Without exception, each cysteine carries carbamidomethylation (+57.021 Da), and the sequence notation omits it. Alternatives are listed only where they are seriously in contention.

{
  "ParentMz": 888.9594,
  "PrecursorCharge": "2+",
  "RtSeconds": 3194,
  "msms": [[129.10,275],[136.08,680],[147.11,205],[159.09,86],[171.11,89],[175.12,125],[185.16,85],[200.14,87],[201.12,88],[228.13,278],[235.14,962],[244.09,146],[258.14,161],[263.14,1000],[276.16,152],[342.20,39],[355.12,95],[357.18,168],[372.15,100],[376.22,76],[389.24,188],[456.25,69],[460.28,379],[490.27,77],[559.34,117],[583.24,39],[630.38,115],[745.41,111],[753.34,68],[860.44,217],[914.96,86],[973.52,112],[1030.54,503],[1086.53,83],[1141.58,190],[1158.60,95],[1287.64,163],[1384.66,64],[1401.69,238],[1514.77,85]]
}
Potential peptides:
  YVINEQGLDDAVALEK: high
PTMs: none
Calculated mass: 1775.8941 Da
Precursor mass error: +5.7 ppm
Share of listed intensity explained: 90%
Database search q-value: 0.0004
Order not fixed by the main ion series: Y1-V2
Peak labels: 129.10 y1-H2O, 136.08 imm. Y, 147.11 y1, 171.11 int. GL, 200.14 int. IN-CO, 228.13 int. IN, 235.14 a2, 244.09 int. NE, 258.14 y2-H2O, 263.14 b2, 276.16 y2, 357.18 int. INE, 372.15 int. NEQ, 376.22 b3, 389.24 y3, 456.25 int. VINE, 460.28 y4, 490.27 b4, 559.34 y5, 630.38 y6, 745.41 y7, 860.44 y8, 973.52 y9, 1030.54 y10, 1141.58 y11-NH3, 1158.60 y11, 1287.64 y12, 1384.66 y13-NH3, 1401.69 y13, 1514.77 y14

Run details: Enzymatic digestion was performed using trypsin. Note that the instrument was Q Exactive HF.